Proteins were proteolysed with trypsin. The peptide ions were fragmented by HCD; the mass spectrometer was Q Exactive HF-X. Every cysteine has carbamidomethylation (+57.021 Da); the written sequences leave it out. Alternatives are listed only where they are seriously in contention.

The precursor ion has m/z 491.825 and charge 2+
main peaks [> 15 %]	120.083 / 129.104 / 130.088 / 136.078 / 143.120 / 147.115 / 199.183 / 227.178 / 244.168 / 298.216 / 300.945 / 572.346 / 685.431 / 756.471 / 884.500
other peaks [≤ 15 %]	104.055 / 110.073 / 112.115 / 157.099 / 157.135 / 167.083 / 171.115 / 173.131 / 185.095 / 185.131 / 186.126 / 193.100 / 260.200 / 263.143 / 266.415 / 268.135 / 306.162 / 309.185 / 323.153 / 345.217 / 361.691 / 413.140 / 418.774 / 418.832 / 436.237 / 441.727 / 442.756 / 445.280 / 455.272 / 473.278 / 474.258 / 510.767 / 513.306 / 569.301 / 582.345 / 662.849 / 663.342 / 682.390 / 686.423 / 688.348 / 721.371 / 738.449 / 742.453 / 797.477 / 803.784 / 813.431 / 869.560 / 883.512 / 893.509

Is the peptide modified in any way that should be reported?
No, none to report.

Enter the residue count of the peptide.
It has 9 residues.

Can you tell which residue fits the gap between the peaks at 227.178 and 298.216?
That is a gap of 71.038, so it matches alanine (A) (residue mass 71.037).

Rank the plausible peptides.
LLALVQTPK
ID confidence: 0.99

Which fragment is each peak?
mz,ion
129.104,y1-H2O
130.088,y1-NH3
147.115,y1
157.135,internal LA-CO
185.131,internal LA
199.183,a2
227.178,b2
244.168,y2
298.216,b3
345.217,y3
455.272,y4-H2O
473.278,y4
572.346,y5
685.431,y6
756.471,y7
869.560,y8

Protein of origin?
Putative carnobacteriocin-BM1 immunity protein (P38581, Carnobacterium maltaromaticum), residues 75 to 83.